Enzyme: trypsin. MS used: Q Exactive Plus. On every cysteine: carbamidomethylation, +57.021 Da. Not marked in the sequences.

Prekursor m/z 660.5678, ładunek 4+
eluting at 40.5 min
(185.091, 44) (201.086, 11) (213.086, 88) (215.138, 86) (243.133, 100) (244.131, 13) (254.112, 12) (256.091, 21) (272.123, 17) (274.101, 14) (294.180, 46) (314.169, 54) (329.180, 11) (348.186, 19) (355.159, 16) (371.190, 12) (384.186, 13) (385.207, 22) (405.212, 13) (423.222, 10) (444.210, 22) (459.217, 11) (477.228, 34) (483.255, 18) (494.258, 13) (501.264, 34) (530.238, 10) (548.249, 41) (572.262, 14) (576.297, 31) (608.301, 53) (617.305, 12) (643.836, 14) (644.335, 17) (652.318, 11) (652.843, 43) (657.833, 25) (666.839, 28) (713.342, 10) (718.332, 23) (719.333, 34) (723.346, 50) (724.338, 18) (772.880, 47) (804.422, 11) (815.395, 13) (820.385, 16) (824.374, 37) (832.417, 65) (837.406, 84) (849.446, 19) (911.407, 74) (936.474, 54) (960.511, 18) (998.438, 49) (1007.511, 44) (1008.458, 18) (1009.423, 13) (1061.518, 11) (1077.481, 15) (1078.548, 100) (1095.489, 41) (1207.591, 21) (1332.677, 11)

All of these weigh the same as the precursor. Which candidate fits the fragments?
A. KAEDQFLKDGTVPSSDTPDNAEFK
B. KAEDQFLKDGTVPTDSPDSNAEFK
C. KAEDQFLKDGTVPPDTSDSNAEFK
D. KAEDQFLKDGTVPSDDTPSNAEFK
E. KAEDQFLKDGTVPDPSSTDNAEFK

KAEDQFLKDGTVPDPSSTDNAEFK, choice E.

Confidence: firm, 99%
What each peak is:
254.112 → int PSS-H2O
256.091 → int DGT-H2O
272.123 → int PSS
274.101 → int DGT
294.180 → y2
329.180 → b3
405.212 → y3-H2O
423.222 → y3
444.210 → b4
477.228 → y4-NH3
494.258 → y4
548.249 → y10++
572.262 → b5
608.301 → y5
617.305 → b11++
657.833 → b12-H2O++
666.839 → b12++
719.333 → b6
772.880 → b14++
804.422 → a7
815.395 → b7-NH3
824.374 → y7
832.417 → b7
911.407 → y8
960.511 → b8
998.438 → y9
1077.481 → y10-H2O
1095.489 → y10
1332.677 → b12
Further peaks fit a co-eluting peptide: IEAAVNFVENSK, 2+, precursor 660.85. Ions: b2 243.133, b3 314.169, y3 348.186, b4 385.207, y5 576.297, y7 837.406, y8 936.474, y9 1007.511, y10 1078.548, y11 1207.591